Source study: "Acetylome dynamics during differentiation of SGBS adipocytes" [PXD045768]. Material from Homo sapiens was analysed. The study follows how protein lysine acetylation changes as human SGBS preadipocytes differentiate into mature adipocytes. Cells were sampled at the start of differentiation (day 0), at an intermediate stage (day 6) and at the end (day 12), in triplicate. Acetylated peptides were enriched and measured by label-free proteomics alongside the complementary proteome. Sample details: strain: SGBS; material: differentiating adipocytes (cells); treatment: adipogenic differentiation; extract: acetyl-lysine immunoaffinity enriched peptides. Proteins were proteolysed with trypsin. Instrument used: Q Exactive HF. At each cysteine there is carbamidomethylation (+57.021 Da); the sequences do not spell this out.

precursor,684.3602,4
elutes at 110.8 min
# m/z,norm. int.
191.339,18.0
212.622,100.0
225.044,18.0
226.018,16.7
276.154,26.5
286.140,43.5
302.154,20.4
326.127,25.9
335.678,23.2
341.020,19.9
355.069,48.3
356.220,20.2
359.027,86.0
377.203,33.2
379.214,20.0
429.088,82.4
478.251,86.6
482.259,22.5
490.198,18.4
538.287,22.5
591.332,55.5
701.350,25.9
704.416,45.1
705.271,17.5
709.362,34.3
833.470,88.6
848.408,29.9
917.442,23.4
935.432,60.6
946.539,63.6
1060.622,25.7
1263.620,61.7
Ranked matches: {"VIGMHYFSPVDK[Acetyl]MQLLEIITTEK": "99%"}
Intensity explained: 52%; Bonds covered: 11 of 22; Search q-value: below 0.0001; Source protein: Trifunctional enzyme subunit alpha, mitochondrial (HADHA, P40939); Location: 494-516; Precursor neutral mass: 2733.412 Da; Residues the ladder does not order: V1-H5, P9-L15, E22-K23
Matched peaks: y2 276.154, y3 377.203, y4 478.251, y5 591.332, y6 704.416, y7 833.470, y8 946.539, b5 538.287, b6 701.350, b7 848.408, b8 935.432, b8-H2O 917.442, int(DK[Acetyl]) 286.140, int(K[Acetyl]M) 302.154, int(GMH) 326.127, int(PVDK[Acetyl]) 482.259